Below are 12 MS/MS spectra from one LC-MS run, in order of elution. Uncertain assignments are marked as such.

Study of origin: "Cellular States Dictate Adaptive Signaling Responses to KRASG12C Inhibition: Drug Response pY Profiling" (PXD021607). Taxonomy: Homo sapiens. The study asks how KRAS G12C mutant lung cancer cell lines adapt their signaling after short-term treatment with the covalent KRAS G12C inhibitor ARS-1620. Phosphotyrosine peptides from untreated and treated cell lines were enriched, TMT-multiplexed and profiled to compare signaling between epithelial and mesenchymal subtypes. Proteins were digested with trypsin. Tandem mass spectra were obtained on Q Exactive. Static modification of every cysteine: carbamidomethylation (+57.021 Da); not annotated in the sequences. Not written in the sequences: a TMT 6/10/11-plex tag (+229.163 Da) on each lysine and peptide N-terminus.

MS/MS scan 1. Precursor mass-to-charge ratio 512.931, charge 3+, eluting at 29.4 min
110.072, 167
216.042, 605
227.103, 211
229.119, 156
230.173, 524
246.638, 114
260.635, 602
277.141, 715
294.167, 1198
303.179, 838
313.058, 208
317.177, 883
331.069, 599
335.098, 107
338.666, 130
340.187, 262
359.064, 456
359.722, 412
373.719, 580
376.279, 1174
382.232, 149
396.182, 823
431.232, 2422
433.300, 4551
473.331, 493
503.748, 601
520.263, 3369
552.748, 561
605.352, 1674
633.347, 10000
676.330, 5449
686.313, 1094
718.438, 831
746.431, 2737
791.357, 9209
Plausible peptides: {"ILSSDDY(ph)GK isolated at M+1": "fairly confident, 85%"}
Cleavages seen: 4 of 8 | Protein: Spectrin beta chain, non-erythrocytic 1 (SPTBN1, Q01082) | Position in protein: 660-668 | Taxon: Homo sapiens
Fragment ions:
216.042,immonium Y(ph)
230.173,intact tag
338.666,y3++
376.279,y1
396.182,y4++
433.300,y2
676.330,y3
791.357,y4

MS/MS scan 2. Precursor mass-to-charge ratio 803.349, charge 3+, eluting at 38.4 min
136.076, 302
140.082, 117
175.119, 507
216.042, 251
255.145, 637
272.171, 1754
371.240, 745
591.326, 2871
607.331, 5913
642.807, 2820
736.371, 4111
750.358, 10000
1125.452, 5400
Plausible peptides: {"YVDEYRNDY(ph)CEGYVPR isolated at M+1": "fairly confident, 90%"}
Cleavages seen: 7 of 15 | Protein: Dual specificity protein kinase CLK4 (CLK4, Q9HAZ1) | Position in protein: 72-87 | Taxon: Homo sapiens
Fragment ions:
136.076,immonium Y
175.119,y1
216.042,immonium Y(ph)
255.145,y2-NH3
272.171,y2
371.240,y3
591.326,y5
607.331,b3
642.807,b8++
736.371,b4

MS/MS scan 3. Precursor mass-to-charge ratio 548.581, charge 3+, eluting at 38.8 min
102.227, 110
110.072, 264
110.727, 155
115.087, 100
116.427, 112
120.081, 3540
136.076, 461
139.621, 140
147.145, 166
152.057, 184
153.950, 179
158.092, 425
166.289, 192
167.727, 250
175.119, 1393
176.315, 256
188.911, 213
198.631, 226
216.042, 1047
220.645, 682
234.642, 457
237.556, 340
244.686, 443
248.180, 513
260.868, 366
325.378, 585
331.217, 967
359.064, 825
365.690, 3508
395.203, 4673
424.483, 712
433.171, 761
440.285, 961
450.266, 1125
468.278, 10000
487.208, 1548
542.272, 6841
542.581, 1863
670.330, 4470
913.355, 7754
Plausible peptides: {"THFDY(ph)QFGYR isolated at M+1": "confident, 99%"}
Cleavages seen: 7 of 9 | Protein: La-related protein 1 (LARP1, Q6PKG0) | Position in protein: 357-366 | Taxon: Homo sapiens
Fragment ions:
110.072,immonium H
120.081,immonium F
136.076,immonium Y
158.092,y1-NH3
175.119,y1
216.042,immonium Y(ph)
234.642,b2++
331.217,b1
359.064,internal DY(ph)
365.690,b4++
395.203,y3
440.285,a2
450.266,b2-H2O
468.278,b2
487.208,b5++
542.272,y4
670.330,y5
913.355,y6

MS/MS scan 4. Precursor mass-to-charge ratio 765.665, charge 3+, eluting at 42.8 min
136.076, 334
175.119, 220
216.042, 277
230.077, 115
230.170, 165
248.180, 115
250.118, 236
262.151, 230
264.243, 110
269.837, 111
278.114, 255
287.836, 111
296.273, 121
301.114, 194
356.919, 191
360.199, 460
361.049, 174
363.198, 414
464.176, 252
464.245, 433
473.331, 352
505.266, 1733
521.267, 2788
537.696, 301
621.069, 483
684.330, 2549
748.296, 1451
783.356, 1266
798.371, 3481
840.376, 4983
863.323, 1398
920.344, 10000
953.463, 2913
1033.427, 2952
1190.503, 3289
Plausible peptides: {"GSMY(ph)DGLADNYNYGTTSR isolated at M+1": "confident, 98%"}
Cleavages seen: 13 of 17 | Protein: Plakophilin-1 (PKP1, Q13835) | Position in protein: 68-85 | Taxon: Homo sapiens
Fragment ions:
136.076,immonium Y
175.119,y1
216.042,immonium Y(ph)
230.077,internal DN
230.170,intact tag
250.118,internal NY-CO
262.151,y2
278.114,internal NY
301.114,internal ADN
363.198,y3
464.176,internal ADNY
464.245,y4
505.266,b3
521.267,y5
684.330,y6
748.296,b4
798.371,y7
863.323,b5
920.344,b6
1033.427,b7
1190.503,y10

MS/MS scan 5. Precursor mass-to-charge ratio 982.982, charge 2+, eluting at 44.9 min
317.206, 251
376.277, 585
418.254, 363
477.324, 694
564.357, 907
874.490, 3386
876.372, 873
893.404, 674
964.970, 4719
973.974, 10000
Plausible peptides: {"STTNY(ph)VDFYSTK isolated at M+1": "leaning, 65%", "STT(ph)NYVDFYSTK isolated at M+1": "doubtful, 20%", "ST(ph)TNYVDFYSTK isolated at M+1": "doubtful, 5%"}
Same sequence; the site is what is uncertain.
Protein: Plakophilin-4 (PKP4, Q99569) | Position in protein: 1164-1175 | Taxon: Homo sapiens
Fragment ions (first sequence):
317.206,b1
376.277,y1
418.254,b2
477.324,y2
564.357,y3
874.490,y5
876.372,b5
973.974,p-NH3++

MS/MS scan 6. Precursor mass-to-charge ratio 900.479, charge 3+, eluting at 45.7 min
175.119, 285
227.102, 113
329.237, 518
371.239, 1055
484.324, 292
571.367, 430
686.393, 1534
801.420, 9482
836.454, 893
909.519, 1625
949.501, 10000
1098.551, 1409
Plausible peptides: {"VIEDDPEAVY(ph)TTTGGKIPVR isolated at M+1": "leaning, 70%", "VIEDDPEAVYT(ph)TTGGKIPVR isolated at M+1": "doubtful, 5%", "VIEDDPEAVYTT(ph)TGGKIPVR isolated at M+1": "doubtful, 5%", "VIEDDPEAVYTTT(ph)GGKIPVR isolated at M+1": "doubtful, 5%"}
Same sequence; the site is what is uncertain.
Protein: Ephrin type-A receptor 7 (EPHA7, Q15375) | Position in protein: 782-801 | Taxon: Homo sapiens
Fragment ions (first sequence):
175.119,y1
227.102,internal PE
329.237,b1
371.239,y3
484.324,y4
571.367,b3
686.393,b4
801.420,b5
836.454,y13++
949.501,y15++
1098.551,b8

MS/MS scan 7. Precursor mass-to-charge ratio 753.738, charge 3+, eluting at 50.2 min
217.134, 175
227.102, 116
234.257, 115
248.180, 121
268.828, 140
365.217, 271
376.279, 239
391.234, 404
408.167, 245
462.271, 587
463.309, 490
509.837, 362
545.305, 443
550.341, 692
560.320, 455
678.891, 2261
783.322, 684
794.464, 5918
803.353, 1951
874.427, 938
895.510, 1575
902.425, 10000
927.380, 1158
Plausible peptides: {"VSSGY(ph)VPPPVATPFSSK isolated at M+1": "fairly confident, 95%"}
Cleavages seen: 8 of 16 | Protein: Zyxin (ZYX, Q15942) | Position in protein: 168-184 | Taxon: Homo sapiens
Fragment ions:
365.217,internal PPVA
376.279,y1
391.234,internal VPPP
462.271,internal PPPVA
463.309,y2
550.341,y3
560.320,b4
678.891,y11++
794.464,y5
803.353,b5
874.427,a6
895.510,y6
902.425,b6

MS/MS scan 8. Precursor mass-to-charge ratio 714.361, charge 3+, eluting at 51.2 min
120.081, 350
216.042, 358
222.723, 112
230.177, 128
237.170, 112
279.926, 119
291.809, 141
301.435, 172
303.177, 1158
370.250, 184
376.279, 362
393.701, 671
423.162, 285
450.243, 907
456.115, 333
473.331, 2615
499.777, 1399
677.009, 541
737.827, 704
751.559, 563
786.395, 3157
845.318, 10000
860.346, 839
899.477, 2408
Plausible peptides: {"GQENQLVALIPY(ph)SDQR isolated at M+1": "fairly confident, 85%"}
Cleavages seen: 4 of 15 | Protein: Transmembrane protein 106B (TMEM106B, Q9NUM4) | Position in protein: 73-88 | Taxon: Homo sapiens
Fragment ions:
216.042,immonium Y(ph)
303.177,y2
423.162,y6++
786.395,b5
845.318,y6
899.477,b6

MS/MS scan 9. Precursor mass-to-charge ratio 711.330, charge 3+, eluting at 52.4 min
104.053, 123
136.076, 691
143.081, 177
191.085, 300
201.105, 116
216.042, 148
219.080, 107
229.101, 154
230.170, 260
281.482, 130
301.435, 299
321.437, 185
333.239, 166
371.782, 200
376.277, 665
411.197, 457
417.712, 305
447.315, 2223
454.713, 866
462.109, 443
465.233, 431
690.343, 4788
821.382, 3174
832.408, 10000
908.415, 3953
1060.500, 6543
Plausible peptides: {"LMNEDPMYSMY(ph)AK isolated at M+1": "confident, 99%"}
Cleavages seen: 7 of 12 | Protein: Signal transducing adapter molecule 1 (STAM, Q92783) | Position in protein: 374-386 | Taxon: Homo sapiens
Fragment ions:
104.053,immonium M
136.076,immonium Y
191.085,internal SM-CO
201.105,internal PM-CO
216.042,immonium Y(ph)
219.080,internal SM
229.101,internal PM
230.170,intact tag
376.277,y1
411.197,y4++
447.315,y2
454.713,y5++
462.109,internal SMY(ph)
690.343,y3
821.382,y4
832.408,b5
908.415,y5
1060.500,b7

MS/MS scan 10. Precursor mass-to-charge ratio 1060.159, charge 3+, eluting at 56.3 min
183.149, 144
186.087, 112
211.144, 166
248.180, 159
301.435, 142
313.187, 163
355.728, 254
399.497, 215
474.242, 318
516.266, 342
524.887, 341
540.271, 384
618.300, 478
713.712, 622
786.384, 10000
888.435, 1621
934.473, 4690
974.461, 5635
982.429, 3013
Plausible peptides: {"VDLFDDPCY(ph)INTQALQSTPGSAGNQR isolated at M+2": "tentative, 40%", "VDLFDDPCYINT(ph)QALQSTPGSAGNQR isolated at M+2": "doubtful, 5%", "VDLFDDPCY(ph)IN(deam)TQALQSTPGSAGNQR isolated at M+1": "doubtful, 5%"}
Fragment ions (first sequence):
313.187,internal QAL
474.242,y4
786.384,y8
934.473,b6
974.461,y10

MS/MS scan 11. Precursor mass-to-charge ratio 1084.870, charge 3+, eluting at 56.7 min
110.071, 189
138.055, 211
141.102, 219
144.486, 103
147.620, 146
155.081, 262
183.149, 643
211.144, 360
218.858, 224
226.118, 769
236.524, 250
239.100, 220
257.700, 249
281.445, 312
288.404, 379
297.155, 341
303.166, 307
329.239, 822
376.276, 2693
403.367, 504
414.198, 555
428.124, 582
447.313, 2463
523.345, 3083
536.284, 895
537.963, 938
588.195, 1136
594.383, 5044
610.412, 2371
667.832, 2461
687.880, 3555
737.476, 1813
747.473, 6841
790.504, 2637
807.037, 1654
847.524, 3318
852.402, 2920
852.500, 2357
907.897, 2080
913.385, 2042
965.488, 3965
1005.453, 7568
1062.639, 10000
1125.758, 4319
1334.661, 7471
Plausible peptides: {"VPLAHPEDMDPSDNY(ph)AEPIDTIFK": "leaning, 80%", "VPLAHPEDMDPS(ph)DNYAEPIDTIFK": "doubtful, 10%"}
Same sequence; the site is what is uncertain.
Protein: Rho GTPase-activating protein 5 (ARHGAP5, Q13017) | Position in protein: 1077-1100 | Taxon: Homo sapiens
Fragment ions (first sequence):
110.071,immonium H
183.149,internal PL-CO
211.144,internal PL
329.239,b1
376.276,y1
523.345,y2
588.195,internal PEDMD
610.412,b4
667.832,b10++
737.476,y4
747.473,b5
852.500,y5
1062.639,y7
1334.661,b10

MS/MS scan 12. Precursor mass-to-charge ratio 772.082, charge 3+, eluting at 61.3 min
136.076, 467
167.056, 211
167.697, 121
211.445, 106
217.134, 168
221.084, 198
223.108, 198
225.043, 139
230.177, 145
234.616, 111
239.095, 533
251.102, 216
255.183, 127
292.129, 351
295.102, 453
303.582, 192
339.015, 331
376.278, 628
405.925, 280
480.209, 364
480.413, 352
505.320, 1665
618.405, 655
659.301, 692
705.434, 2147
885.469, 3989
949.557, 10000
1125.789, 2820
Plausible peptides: {"Y(ph)VSLITSYQPFSLEK isolated at M+1": "fairly confident, 90%", "YVS(ph)LITSYQPFSLEK isolated at M+1": "doubtful, 5%"}
Same sequence; the site is what is uncertain.
Cleavages seen: 7 of 14 | Protein: Interferon gamma receptor 1 (IFNGR1, P15260) | Position in protein: 304-318 | Taxon: Homo sapiens
Fragment ions (first sequence):
136.076,immonium Y
223.108,internal SY-CO
251.102,internal SY
292.129,internal YQ
376.278,y1
480.209,internal TSYQ
505.320,y2
618.405,y3
659.301,b3
705.434,y4
885.469,b5
949.557,y6